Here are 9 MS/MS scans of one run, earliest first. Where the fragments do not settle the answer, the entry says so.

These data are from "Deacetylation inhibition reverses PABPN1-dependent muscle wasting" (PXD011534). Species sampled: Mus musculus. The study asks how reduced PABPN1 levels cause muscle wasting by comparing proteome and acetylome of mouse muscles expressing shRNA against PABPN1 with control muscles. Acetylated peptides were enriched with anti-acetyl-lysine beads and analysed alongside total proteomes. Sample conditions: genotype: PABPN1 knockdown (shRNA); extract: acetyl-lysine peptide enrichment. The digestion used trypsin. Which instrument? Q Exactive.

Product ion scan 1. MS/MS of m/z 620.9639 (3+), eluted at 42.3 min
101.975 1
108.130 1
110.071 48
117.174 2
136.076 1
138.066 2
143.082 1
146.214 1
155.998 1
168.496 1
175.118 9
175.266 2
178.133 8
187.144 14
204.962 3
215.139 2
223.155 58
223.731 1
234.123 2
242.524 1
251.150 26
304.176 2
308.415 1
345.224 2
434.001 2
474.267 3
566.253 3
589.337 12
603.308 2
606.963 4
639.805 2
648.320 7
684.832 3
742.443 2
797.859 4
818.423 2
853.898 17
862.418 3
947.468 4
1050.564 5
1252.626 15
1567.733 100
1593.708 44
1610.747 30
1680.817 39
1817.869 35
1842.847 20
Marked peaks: 110.07 is imm(H), 136.08 is imm(Y), 175.12 is y1, 223.16 is a2, 251.15 is b2, 304.18 is b3-18, 345.22 is y3, 474.27 is y4, 566.25 is b5, 603.31 is y5, 639.81 is y10-17^2, 648.32 is y10^2, 853.90 is y14-17^2, 862.42 is y14^2, 1593.71 is y13-17, 1610.75 is y13
Putative peptide: HIAEDSDRK[+43.0058]YEEVAR
Posterior probability: 0.40
Competing matches: another sequence or form [0.60]
Neutral mass: 1859.870 Da

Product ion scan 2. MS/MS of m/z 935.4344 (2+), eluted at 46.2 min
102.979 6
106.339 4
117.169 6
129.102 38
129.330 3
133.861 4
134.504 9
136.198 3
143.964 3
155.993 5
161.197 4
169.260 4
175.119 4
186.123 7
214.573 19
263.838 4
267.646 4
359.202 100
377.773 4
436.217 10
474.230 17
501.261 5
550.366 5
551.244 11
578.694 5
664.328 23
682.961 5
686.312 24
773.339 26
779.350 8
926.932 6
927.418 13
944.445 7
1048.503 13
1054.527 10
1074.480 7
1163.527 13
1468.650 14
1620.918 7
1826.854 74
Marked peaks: 175.12 is y1, 186.12 is internal GK, 359.20 is y3, 436.22 is b4, 474.23 is y4, 551.24 is b5, 664.33 is b6, 686.31 is y6, 773.34 is y7, 779.35 is b7
Putative peptide: SGKYDLDFK[+42.0106]SPDDPSR picked at isotope +1
Posterior probability: 0.95
Modifications: acetylation on K9
Bond coverage: 9 of 15
Source protein: Alpha-enolase (Eno1, P17182)
Neutral mass: 1868.854 Da (M+1 peak)
Stretches of unproven order: S1-Y4, F8-K9, P11-D12, P14-S15

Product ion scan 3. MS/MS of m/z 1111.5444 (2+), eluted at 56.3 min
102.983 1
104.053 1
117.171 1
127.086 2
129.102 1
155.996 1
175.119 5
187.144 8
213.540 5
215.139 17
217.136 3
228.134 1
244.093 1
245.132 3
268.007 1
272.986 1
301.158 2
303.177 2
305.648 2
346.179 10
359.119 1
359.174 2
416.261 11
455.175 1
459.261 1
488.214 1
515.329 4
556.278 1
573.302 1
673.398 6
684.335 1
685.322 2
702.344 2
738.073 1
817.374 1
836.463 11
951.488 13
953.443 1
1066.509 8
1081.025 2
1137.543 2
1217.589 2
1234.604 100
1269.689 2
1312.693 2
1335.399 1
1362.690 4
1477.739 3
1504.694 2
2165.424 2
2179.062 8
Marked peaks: 104.05 is imm(M), 175.12 is y1, 187.14 is a2, 215.14 is b2, 217.14 is internal LM-28, 228.13 is internal LN, 244.09 is internal NE, 245.13 is internal LM, 303.18 is y2, 346.18 is b3, 359.12 is internal NED, 359.17 is internal MLN, 416.26 is y3, 459.26 is b4, 488.21 is internal MLNE, 515.33 is y4, 556.28 is b5-17, 573.30 is b5, 673.40 is y6, 684.34 is b6-18, 685.32 is b6-17, 702.34 is b6, 817.37 is b7, 836.46 is y7, 951.49 is y8, 1066.51 is y9, 1137.54 is y10, 1234.60 is y11
Putative peptide: TLMLNEDK[+42.0106]PADDYSAVLQR picked at isotope +1
Posterior probability: 0.99
Modifications: acetylation on K8
Bond coverage: 16 of 18
Source protein: Sarcalumenin (Srl, Q7TQ48)
Neutral mass: 2221.074 Da (M+1 peak)
Stretches of unproven order: T1-L2, S14-A15

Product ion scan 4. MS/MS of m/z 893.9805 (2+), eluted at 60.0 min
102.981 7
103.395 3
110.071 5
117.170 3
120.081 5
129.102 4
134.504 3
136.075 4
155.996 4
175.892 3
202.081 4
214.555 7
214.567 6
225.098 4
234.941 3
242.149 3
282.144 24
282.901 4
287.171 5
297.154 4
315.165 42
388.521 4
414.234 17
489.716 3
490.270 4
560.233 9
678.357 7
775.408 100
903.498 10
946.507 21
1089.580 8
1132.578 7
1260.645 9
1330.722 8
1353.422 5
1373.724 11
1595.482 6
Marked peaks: 136.08 is imm(Y), 202.08 is b2, 242.15 is internal LQ, 287.17 is a3, 297.15 is b3-18, 315.17 is b3, 414.23 is b4, 678.36 is y6, 775.41 is y7, 946.51 is y8, 1132.58 is y9, 1260.65 is y10, 1373.72 is y11
Putative peptide: NSLVLQWK[+43.0058]PPVYSGR
Posterior probability: 0.90
Modifications: carbamylation on K8
Error: -3.4 ppm
Bond coverage: 8 of 14
Source protein: Myomesin-1 (Myom1, Q62234)
Neutral mass: 1785.946 Da
Stretches of unproven order: N1-S2, P10-R15

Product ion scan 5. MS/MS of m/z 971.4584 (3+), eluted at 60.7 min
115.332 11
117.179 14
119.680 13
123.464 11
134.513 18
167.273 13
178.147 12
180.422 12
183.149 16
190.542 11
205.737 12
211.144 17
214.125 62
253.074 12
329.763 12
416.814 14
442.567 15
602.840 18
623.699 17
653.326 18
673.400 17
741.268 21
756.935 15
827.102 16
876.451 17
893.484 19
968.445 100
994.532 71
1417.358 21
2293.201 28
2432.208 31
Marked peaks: 602.84 is y10^2, 653.33 is b6, 673.40 is y5, 876.45 is y7-17, 893.48 is y7, 968.45 is b8, 994.53 is y8
Putative peptide: DSVHLTWEPPDDDGGSPLTGYVVEK[+43.0058]R
Posterior probability: 0.40
Competing matches: another sequence or form [0.60]
Neutral mass: 2911.353 Da

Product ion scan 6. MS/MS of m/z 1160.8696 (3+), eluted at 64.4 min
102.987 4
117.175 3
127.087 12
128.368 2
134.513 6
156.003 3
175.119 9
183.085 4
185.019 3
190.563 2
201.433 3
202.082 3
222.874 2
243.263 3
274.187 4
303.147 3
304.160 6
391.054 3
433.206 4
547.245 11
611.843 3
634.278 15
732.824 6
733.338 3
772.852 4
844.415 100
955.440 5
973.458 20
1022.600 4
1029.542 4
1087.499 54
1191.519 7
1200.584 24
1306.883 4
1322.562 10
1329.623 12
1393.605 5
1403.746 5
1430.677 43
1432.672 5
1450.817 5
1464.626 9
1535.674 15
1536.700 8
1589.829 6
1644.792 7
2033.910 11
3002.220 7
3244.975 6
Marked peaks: 175.12 is y1, 202.08 is internal SN, 304.16 is y2, 433.21 is y3, 547.25 is y4, 634.28 is y5, 732.82 is b13^2, 844.42 is y7, 955.44 is y8-18, 973.46 is y8, 1087.50 is y9, 1191.52 is b10, 1200.58 is y10, 1322.56 is b11, 1329.62 is y11, 1393.61 is b12, 1430.68 is y12, 1464.63 is b13, 1535.67 is b14
Putative peptide: LAEQAERYDDMAAAMK[+42.0106]NVTELNEPLSNEER picked at isotope +1
Posterior probability: 0.75
Competing matches: LAEQAERYDDMAAAMK[+42.0106]N[+0.9840]VTELNEPLSNEER [0.25]
The extra dalton could be deamidation or an isotope peak.
Source protein: 14-3-3 protein gamma (Ywhag, P61982)
Neutral mass: 3479.587 Da (M+1 peak)

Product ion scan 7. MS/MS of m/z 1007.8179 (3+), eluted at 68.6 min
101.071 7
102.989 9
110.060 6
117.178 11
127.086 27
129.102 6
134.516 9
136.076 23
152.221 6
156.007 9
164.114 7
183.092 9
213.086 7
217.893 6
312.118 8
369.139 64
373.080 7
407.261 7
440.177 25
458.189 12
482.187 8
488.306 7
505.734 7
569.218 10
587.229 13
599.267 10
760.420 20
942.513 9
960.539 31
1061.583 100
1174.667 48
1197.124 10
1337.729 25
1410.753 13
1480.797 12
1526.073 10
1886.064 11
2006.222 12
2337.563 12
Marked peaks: 101.07 is imm(Q), 129.10 is y1-18, 136.08 is imm(Y), 213.09 is internal PD, 369.14 is b3-18, 440.18 is b4-18, 458.19 is b4, 488.31 is y4, 569.22 is b5-18, 587.23 is b5, 599.27 is internal PDGTEV, 760.42 is y7, 960.54 is y9, 1061.58 is y10, 1174.67 is y11, 1337.73 is y12
Putative peptide: EEQAEPDGTEVADK[+42.0106]AAYLTSLNSADLLK picked at isotope +1
Posterior probability: 0.90
Modifications: acetylation on K14
Bond coverage: 8 of 27
Source protein: Myosin-4 (Myh4, Q5SX39)
Neutral mass: 3020.432 Da (M+1 peak)
Stretches of unproven order: E1-A4, P6-A16, S20-L21, N22-A24, D25-K28

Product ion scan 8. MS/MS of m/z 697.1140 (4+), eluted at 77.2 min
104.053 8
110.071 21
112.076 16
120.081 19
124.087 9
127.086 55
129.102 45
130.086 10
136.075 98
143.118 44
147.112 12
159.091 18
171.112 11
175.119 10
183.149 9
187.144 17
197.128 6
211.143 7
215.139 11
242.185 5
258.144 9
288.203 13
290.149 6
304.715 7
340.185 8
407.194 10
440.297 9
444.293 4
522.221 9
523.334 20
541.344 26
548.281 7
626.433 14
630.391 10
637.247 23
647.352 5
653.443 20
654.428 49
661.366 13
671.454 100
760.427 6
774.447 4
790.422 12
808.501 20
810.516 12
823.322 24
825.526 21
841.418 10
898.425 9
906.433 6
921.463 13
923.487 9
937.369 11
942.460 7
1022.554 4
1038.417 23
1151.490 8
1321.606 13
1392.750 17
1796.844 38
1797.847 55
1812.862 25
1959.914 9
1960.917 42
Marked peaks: 104.05 is imm(M), 110.07 is imm(H), 129.10 is y1-18, 130.09 is y1-17, 136.08 is imm(Y), 143.12 is imm(K(ac)), 147.11 is y1, 159.09 is imm(W), 171.11 is internal GI, 183.15 is internal PI-28, 187.14 is internal LT-28, 197.13 is internal LT-18, 211.14 is internal PI, 215.14 is internal LT, 258.14 is y2-18, 340.19 is internal PIE, 407.19 is y3, 440.30 is b4, 522.22 is y4, 523.33 is b5-18, 541.34 is b5, 626.43 is a6, 637.25 is y5, 647.35 is internal PIEHGI, 654.43 is b6, 823.32 is y6, 937.37 is y7, 1038.42 is y8, 1151.49 is y9, 1321.61 is y11, 1797.85 is y15, 1960.92 is y16
Putative peptide: RGILTLK[+42.0106]YPIEHGIITNWDDMEK picked at isotope +1
Posterior probability: 0.99
Modifications: acetylation on K7
Bond coverage: 14 of 22
Neutral mass: 2784.427 Da (M+1 peak)
Stretches of unproven order: R1-L4, P9-H12, G13-I14, M21-E22

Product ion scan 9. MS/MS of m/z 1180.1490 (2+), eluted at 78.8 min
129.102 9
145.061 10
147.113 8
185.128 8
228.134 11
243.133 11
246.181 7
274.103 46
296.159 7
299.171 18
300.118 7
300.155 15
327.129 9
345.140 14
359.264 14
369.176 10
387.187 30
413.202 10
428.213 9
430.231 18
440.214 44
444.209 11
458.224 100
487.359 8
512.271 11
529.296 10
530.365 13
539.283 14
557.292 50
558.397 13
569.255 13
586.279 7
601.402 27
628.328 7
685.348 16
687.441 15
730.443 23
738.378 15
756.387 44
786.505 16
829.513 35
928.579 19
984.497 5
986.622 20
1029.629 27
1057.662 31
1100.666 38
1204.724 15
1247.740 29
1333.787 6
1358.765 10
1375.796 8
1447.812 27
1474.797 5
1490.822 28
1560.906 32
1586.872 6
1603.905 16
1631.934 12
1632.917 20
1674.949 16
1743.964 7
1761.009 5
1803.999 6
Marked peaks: 129.10 is y1-18, 145.06 is b2, 147.11 is y1, 185.13 is internal LA, 228.13 is internal VQ, 243.13 is internal EL, 246.18 is y2, 274.10 is b3, 299.17 is internal AVQ, 300.16 is internal GEL, 359.26 is y3, 369.18 is b4-18, 387.19 is b4, 428.21 is internal QALD, 430.23 is a5, 440.21 is b5-18, 458.22 is b5, 529.30 is a6, 530.37 is y4, 539.28 is b6-18, 557.29 is b6, 601.40 is y5, 685.35 is b7, 730.44 is y6, 738.38 is b8-18, 756.39 is b8, 829.51 is y7, 928.58 is y8, 984.50 is b10, 1029.63 is y9, 1100.67 is y10, 1247.74 is y11, 1358.77 is y12-17, 1375.80 is y12, 1490.82 is y13, 1586.87 is y14-17, 1603.91 is y14, 1674.95 is y15
Putative peptide: SGELAVQALDQFATVVEAK[+43.0058]LVK
Posterior probability: 0.90
Modifications: carbamylation on K19
Error: +1.7 ppm
Bond coverage: 20 of 21
Source protein: Very long-chain specific acyl-CoA dehydrogenase, mitochondrial (Acadvl, P50544)
Neutral mass: 2358.283 Da
Stretches of unproven order: S1-G2